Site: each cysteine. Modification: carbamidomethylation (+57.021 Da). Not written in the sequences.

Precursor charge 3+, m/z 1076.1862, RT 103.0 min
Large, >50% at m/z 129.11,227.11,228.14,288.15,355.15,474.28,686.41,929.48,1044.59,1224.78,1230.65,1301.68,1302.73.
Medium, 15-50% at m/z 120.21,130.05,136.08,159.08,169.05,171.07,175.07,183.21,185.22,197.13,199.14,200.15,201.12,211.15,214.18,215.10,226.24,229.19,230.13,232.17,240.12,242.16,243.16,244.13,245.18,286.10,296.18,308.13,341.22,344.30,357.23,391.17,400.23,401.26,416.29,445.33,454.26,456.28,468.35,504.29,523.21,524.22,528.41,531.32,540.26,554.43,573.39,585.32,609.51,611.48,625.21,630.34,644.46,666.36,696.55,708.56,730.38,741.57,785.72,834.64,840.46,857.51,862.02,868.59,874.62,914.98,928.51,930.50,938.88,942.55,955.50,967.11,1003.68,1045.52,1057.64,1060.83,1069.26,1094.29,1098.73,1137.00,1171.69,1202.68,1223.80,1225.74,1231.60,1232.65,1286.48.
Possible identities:
- VQYDAWTGHIDATPEQIAWDNELVGELR 99%
Mods: none
Calculated monoisotopic mass: 3225.5367 Da
Matched intensity: 32%
Bonds covered: 13 of 27
Observed mass: 3225.537 Da
Fragment matches: 136.08 is imm. Y; 159.08 is imm. W; 175.07 is y1; 211.15 is b2-NH3; 228.14 is b2; 288.15 is y2; 391.17 is b3; 400.23 is y3-NH3; 474.28 is y4; 573.39 is y5; 686.41 is y6; 929.48 is y8; 930.50 is y8 13C; 1044.59 is y9; 1045.52 is y9 13C; 1171.69 is b10; 1223.80 is y22-H2O++; 1230.65 is y10; 1231.60 is y10 13C; 1286.48 is b11; 1301.68 is y11; 1302.73 is y11 13C

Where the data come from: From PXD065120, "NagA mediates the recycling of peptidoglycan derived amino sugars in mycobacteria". Organism(s): Mycolicibacterium smegmatis. Sample conditions: material: whole cells; medium: Middlebrook 7H9; time: mid-exponential phase (OD600 0.8); genotype: wild type. Digestion of the proteins employed trypsin. MS/MS acquired on Orbitrap Fusion. Fragment tolerance: 0.5 m/z.